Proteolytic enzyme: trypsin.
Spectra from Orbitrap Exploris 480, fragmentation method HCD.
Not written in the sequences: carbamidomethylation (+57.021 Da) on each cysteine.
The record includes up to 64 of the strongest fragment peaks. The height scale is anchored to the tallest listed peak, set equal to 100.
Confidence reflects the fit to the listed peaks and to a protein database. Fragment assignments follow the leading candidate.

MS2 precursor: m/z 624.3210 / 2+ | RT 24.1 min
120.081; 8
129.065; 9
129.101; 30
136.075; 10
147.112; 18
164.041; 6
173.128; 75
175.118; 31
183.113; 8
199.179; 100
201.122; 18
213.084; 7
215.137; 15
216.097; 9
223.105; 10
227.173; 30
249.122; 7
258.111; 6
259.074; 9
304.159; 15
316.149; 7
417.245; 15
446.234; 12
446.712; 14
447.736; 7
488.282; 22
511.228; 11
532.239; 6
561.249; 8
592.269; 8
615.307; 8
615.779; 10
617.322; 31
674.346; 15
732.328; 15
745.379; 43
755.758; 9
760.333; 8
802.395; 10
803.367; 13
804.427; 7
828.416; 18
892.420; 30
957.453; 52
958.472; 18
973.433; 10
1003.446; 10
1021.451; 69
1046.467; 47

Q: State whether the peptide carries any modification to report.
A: Yes, list oxidation on M4.

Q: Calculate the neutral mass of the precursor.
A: Evaluating 2 × (m/z − 1.00728) gives 1246.627 Da.

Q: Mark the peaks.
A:
y1: 175.118
y2: 304.159
y3: 417.245
y4: 488.282
y5: 617.322
y6: 745.379
y7: 892.420
y7^2: 446.712
y8: 1021.451
y8^2: 511.228
b2: 227.173
y7-CH4SO: 828.416
y8-CH4SO: 957.453
y8-H2O: 1003.446
a2: 199.179
precursor-H2O^2: 615.307

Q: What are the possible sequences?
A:
1. LIEM[Oxidation]QEALER - 99%

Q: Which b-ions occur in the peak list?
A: b2.

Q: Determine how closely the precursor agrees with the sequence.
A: Calculated m/z: 624.3186; error: +3.8 ppm.